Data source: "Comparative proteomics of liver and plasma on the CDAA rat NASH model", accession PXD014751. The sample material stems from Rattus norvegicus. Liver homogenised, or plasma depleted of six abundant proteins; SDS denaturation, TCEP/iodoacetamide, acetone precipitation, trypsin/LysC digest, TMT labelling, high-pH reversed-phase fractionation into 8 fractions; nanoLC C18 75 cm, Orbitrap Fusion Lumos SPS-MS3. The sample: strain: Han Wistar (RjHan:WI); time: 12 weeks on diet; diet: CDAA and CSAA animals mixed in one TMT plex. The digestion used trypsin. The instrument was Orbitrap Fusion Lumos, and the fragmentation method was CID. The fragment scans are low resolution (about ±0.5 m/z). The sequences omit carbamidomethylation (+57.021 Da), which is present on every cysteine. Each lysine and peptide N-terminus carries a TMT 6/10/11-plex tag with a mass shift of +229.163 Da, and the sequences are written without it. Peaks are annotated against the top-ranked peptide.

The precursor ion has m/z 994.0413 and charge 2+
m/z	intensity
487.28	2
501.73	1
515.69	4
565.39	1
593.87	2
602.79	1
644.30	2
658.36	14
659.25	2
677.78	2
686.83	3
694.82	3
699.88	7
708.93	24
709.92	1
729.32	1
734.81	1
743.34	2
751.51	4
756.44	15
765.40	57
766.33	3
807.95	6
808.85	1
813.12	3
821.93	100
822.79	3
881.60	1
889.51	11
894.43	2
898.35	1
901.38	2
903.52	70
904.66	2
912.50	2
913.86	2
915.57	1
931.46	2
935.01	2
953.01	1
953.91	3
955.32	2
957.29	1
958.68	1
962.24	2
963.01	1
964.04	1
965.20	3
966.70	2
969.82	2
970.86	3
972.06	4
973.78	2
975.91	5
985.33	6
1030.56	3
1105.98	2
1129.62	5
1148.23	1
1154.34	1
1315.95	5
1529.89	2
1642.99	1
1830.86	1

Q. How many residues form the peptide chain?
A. 13 residues.

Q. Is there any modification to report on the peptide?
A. No modification to report.

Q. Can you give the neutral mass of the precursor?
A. From (m/z − 1.00728) × 2 we get 1986.068 Da.

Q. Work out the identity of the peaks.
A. 1030.56 -> b5, 1129.62 -> b6 +V, 593.87 -> b7(2+) +G, 1315.95 -> b8 +E, 658.36 -> b8(2+), 708.93 -> b9(2+) +T, 765.40 -> b10(2+) +L, 821.93 -> b11(2+) +L, 903.52 -> b12(2+) +Y, 756.44 -> b10-H2O(2+)

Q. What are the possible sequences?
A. EQGKEVGETLLYY
Est. probability: 99%